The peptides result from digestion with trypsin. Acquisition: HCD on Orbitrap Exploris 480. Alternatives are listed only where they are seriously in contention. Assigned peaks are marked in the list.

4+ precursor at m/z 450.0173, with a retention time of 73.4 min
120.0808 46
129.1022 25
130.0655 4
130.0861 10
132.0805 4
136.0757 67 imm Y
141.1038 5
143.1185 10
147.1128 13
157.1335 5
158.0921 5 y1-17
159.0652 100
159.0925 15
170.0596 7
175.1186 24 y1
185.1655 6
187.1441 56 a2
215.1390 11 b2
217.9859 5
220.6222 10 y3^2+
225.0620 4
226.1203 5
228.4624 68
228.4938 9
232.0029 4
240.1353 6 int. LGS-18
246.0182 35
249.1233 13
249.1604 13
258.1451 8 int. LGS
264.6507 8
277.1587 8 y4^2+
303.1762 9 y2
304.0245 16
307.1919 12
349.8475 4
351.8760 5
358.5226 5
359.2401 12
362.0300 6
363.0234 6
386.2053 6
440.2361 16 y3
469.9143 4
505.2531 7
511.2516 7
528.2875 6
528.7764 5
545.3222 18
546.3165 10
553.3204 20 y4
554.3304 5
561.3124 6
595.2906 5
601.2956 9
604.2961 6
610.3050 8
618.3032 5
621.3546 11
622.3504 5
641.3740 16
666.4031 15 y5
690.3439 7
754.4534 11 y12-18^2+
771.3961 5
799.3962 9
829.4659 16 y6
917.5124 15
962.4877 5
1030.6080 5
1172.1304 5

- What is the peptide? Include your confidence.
  TLGSLRNILYLLHQR
Reliability: almost certain